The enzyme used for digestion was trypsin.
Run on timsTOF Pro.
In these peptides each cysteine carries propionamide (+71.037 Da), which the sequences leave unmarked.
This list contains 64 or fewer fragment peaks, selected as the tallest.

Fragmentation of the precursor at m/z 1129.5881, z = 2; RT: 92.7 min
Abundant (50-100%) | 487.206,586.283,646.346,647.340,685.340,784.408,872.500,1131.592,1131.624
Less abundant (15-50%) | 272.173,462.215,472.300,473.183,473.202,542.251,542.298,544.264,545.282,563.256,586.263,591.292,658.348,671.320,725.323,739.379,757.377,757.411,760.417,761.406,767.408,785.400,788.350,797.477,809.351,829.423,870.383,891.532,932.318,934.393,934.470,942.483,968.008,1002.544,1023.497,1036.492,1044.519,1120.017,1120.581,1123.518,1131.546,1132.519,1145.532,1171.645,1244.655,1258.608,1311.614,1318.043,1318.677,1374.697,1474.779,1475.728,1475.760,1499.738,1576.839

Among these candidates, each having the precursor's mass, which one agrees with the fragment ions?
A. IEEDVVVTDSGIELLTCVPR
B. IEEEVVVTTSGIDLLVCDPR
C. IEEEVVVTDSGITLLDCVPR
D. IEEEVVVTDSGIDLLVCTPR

A
Counting the matched b and y ions gives 11 for A, 1 for B, 3 for C and 5 for D.

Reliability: 99%
Explained peaks: b7 = 784.408, b4 = 487.206, b6 = 685.340, y5 = 646.346, y7 = 872.500, y2 = 272.173, precursor-H2O++ = 1120.581, b5 = 586.263, y10 = 1171.645, y13 = 1474.779, b14 = 1499.738, y4 = 545.282